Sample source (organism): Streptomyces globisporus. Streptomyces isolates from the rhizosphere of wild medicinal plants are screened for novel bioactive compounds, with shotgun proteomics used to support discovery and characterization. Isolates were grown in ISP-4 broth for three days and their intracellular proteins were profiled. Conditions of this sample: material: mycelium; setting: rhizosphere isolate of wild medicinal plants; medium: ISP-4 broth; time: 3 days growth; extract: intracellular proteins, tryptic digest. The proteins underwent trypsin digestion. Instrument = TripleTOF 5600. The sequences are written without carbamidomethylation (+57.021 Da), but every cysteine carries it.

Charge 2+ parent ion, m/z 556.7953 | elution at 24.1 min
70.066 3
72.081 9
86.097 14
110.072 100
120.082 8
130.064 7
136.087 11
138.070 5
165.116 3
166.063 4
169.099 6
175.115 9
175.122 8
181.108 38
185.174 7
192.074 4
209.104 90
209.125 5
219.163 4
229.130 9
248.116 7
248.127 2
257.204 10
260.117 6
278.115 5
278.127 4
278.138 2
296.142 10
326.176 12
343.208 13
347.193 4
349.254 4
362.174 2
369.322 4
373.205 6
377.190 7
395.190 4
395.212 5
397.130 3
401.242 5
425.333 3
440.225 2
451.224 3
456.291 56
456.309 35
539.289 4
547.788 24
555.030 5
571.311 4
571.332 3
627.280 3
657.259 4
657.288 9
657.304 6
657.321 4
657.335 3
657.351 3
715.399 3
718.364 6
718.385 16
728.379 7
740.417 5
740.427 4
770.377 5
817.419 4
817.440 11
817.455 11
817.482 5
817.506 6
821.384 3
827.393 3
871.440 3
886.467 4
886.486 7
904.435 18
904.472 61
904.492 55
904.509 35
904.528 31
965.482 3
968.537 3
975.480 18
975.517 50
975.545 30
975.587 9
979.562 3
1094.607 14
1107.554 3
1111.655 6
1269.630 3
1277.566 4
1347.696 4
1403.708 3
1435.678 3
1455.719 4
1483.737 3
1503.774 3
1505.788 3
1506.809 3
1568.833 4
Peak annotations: y1 +R 175.122 | y3 +PA 343.208 | y4 +L 456.291 | y5 +D 571.311 | y6 +F 718.385 | y7 +V 817.455 | y8 +S 904.492 | y9 +A 975.517 | b2 +HA 209.104 | b6 657.304 | b7 +L 770.377 | y2-NH3 229.130 | y3-NH3 326.176 | y8-H2O 886.486 | b3-H2O 278.127 | b4-H2O 377.190 | a2 181.108 | precursor-H2O 2+ 547.788 | immonium P 70.066 | immonium V 72.081 | immonium L/I 86.097 | immonium H 110.072 | immonium F 120.082
Top candidate: HASVFDLPAR - 0.99
Mods: none; Chemical formula: C50H77N15O14; Theoretical neutral mass: 1111.5774 Da; Precursor error: -1.3 ppm; Backbone bonds with an ion: 8 of 9; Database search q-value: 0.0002; Measured neutral mass: 1111.576 Da